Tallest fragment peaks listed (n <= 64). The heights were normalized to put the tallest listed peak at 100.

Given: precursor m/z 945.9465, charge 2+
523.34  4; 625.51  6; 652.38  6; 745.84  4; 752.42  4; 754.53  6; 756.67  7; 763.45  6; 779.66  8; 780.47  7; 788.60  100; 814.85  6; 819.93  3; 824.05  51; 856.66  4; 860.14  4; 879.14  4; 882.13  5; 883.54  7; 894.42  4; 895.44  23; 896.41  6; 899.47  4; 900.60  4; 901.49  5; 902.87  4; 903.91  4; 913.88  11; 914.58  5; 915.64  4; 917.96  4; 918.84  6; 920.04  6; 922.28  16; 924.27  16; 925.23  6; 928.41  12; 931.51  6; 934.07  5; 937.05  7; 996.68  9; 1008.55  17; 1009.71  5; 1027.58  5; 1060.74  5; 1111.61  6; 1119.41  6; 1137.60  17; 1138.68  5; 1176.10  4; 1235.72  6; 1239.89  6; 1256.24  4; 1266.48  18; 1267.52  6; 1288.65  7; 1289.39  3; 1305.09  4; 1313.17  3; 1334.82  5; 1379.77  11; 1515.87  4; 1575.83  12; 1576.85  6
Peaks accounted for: {"523.34": "y4", "625.51": "b6", "652.38": "y5", "754.53": "b7", "763.45": "y6-NH3", "779.66": "y13-H2O²⁺", "780.47": "y6", "788.60": "y13²⁺", "824.05": "y14²⁺", "883.54": "b8", "895.44": "y7", "896.41": "y7 iso1", "937.05": "prec-H2O²⁺", "996.68": "b9", "1008.55": "y8", "1009.71": "y8 iso1", "1111.61": "b10", "1137.60": "y9", "1138.68": "y9 iso1", "1266.48": "y10", "1267.52": "y10 iso1", "1379.77": "y11", "1515.87": "b13", "1575.83": "y13", "1576.85": "y13 iso1"}
Top candidate: MIAPVLEELDQEM(ox)GD(cam)K (60%); alternatively MIAPVLEELDQE(cam)M(ox)GDK (15%); alternatively none of these (25%)
Same sequence; the site is what is uncertain.
Precursor neutral mass: 1889.878 Da

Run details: Species of origin: Bacillus subtilis subsp. subtilis str. 168. Sample conditions: strain: 168 trp+; material: cells (intracellular proteins); extract: Lys-C digest; method: LTQ Orbitrap Elite, CID. Fragmentation was carried out by CID. The fragment scans are low resolution (about ±0.5 m/z).